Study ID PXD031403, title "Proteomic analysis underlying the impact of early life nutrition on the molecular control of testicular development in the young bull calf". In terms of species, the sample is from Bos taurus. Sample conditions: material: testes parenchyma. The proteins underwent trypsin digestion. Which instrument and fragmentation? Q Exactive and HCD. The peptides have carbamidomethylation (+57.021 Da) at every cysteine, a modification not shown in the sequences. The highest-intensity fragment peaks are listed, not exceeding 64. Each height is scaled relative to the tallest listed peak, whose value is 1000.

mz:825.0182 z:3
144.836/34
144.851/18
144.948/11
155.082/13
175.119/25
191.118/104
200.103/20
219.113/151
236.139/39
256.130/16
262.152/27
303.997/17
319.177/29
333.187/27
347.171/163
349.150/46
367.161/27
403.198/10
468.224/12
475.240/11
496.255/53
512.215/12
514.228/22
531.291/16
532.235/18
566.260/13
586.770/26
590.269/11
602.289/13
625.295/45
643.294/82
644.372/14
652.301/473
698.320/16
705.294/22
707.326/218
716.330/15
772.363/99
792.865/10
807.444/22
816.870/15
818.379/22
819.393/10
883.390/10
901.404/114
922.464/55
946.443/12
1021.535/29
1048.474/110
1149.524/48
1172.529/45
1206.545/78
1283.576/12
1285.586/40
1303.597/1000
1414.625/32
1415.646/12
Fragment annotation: {"175.119": "y1", "349.150": "b3", "475.240": "y3", "512.215": "b4", "586.770": "y9²⁺", "590.269": "y4", "705.294": "y5", "818.379": "y6", "946.443": "y7", "1172.529": "y9", "1283.576": "y10-H2O"}
Best match: NSFYVGTCQDEPEQLDDWNR (90%)
Modified residues: only the fixed ones; Calculated monoisotopic mass: 2472.0288 Da; Species: Bos taurus; Precursor neutral mass: 2472.033 Da
Further peaks fit a co-eluting peptide: FAQPGTFEFEYASR (2+), giving b2 219.113, y2 262.152, y3 333.187, b3 347.171, y4 496.255, b6 602.289, y5 625.295, y6 772.363, y7 901.404, y8 1048.474, y9 1149.524, y10 1206.545, y11 1303.597